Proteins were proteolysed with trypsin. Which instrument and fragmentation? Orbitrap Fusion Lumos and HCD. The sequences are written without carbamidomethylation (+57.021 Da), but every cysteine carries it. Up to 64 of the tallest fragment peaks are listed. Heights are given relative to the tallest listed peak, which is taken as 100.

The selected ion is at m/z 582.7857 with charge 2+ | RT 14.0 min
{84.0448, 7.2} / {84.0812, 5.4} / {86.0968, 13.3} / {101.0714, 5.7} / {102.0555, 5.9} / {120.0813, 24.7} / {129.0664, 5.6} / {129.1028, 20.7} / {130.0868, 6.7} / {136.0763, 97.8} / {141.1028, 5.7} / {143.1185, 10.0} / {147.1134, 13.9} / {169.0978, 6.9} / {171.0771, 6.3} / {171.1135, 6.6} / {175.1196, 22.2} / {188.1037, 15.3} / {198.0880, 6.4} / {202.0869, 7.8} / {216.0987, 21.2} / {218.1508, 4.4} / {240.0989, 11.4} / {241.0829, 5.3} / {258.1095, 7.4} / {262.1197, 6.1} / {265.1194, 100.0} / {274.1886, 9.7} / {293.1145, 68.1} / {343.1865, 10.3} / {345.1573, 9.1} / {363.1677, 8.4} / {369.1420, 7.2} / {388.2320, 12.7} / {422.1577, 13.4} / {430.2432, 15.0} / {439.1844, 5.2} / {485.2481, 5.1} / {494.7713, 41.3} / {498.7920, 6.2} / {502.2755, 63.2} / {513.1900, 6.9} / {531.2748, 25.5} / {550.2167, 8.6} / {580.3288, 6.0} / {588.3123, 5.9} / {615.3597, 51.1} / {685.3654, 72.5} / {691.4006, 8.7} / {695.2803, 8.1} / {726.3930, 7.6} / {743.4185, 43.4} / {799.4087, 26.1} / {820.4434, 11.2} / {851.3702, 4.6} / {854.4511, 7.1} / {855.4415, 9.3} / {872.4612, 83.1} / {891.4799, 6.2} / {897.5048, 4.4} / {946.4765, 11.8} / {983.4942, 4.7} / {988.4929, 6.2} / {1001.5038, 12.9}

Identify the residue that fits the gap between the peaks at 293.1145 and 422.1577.
Gap 129.0432: glutamate (E), residue mass 129.0426.

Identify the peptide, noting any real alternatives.
YEEQINNVR
Chance of being right: 99%
Alternatives: none in contention

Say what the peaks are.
[(84.0448, "Imm-E-H2O"), (86.0968, "Imm-L/I"), (101.0714, "Imm-Q"), (102.0555, "Imm-E"), (136.0763, "Imm-Y"), (175.1196, "y1"), (240.0989, "internal EQ-H2O"), (258.1095, "internal EQ"), (265.1194, "a2"), (274.1886, "y2"), (293.1145, "b2"), (388.2320, "y3"), (422.1577, "b3"), (485.2481, "y4-NH3"), (502.2755, "y4"), (550.2167, "b4"), (615.3597, "y5"), (726.3930, "y6-NH3"), (743.4185, "y6"), (854.4511, "y7-H2O"), (855.4415, "y7-NH3"), (872.4612, "y7"), (983.4942, "y8-H2O"), (1001.5038, "y8")]
Further peaks fit a co-eluting peptide: NTFNPSAPGTR, 2+, precursor 581.29. Ions: b2 216.0987, b3 363.1677, y4 430.2432, y6 588.3123, y7 685.3654, y8 799.4087, y9 946.4765